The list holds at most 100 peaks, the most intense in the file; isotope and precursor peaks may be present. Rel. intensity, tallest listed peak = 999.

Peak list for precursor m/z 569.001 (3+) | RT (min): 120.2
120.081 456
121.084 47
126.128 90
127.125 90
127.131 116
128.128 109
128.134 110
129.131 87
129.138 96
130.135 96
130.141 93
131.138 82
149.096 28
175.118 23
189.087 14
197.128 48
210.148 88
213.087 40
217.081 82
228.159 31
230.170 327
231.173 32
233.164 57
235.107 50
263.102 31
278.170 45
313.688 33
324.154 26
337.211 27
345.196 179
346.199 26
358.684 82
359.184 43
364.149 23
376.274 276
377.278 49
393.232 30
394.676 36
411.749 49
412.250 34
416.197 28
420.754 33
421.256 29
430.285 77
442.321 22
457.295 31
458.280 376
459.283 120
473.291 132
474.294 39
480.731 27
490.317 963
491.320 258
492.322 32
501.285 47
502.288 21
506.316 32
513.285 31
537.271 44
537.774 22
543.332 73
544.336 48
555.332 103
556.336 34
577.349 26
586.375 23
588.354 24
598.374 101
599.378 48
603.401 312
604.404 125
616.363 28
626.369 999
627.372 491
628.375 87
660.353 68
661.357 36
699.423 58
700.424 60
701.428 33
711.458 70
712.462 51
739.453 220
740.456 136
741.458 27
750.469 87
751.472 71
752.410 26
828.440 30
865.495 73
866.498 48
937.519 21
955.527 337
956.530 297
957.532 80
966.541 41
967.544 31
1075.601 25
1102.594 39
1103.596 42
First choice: [TMT6plex]-DLPAITDFINK[TMT6plex]
Estimated probability: 0.99
Modifications: a TMT 6/10/11-plex tag on the N-terminus and a TMT 6/10/11-plex tag on K11
Chemical formula: C73[13C]8H131N15[15N]2O22
Theoretical neutral mass: 1703.9864 Da
Cleavages seen: 10 of 10
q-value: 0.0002
Taxon: Drosophila melanogaster
Neutral mass: 1703.981 Da
Residues whose order the peaks leave open: none
Fragment assignments: imm. F = 120.081, imm. F 13C = 121.084, reporter = 126.128, reporter = 127.125, reporter = 127.131, reporter = 128.128, reporter = 128.134, reporter = 129.131, reporter = 129.138, reporter = 130.135, reporter = 130.141, reporter = 131.138, internal-TD-CO = 189.087, internal-TD = 217.081, intact tag = 230.170, intact tag 13C = 231.173, internal-DF-CO = 235.107, internal-DF = 263.102, b_1 = 345.196, b_1 13C = 346.199, internal-TDF = 364.149, y_1 = 376.274, y_1 13C = 377.278, a_2 = 430.285, b_2 = 458.280, b_2 13C = 459.283, y_2-NH3 = 473.291, y_2-NH3 13C = 474.294, y_2 = 490.317, y_2 13C = 491.320, y_2 13C2 = 492.322, b_3 = 555.332, b_3 13C = 556.336, y_3-NH3 = 586.375, a_4 = 598.374, a_4 13C = 599.378, y_3 = 603.401, y_3 13C = 604.404, b_4 = 626.369, b_4 13C = 627.372, b_4 13C2 = 628.375, a_5 = 711.458, a_5 13C = 712.462, b_5 = 739.453, b_5 13C = 740.456, b_5 13C2 = 741.458, y_4 = 750.469, y_4 13C = 751.472, y_5 = 865.495, y_5 13C = 866.498, b_7-H2O = 937.519, b_7 = 955.527, b_7 13C = 956.530, b_7 13C2 = 957.532, y_6 = 966.541, y_6 13C = 967.544, b_8 = 1102.594, b_8 13C = 1103.596

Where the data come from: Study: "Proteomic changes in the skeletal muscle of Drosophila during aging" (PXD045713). The analysed material came from Drosophila melanogaster. Conditions of this sample: run type: fraction series; strain: w1118; material: thorax (skeletal muscle), male; mixed conditions: age 1 week and 8 weeks; fraction: 1. Digested with trypsin. The instrument was Orbitrap Fusion, and the fragmentation method was HCD.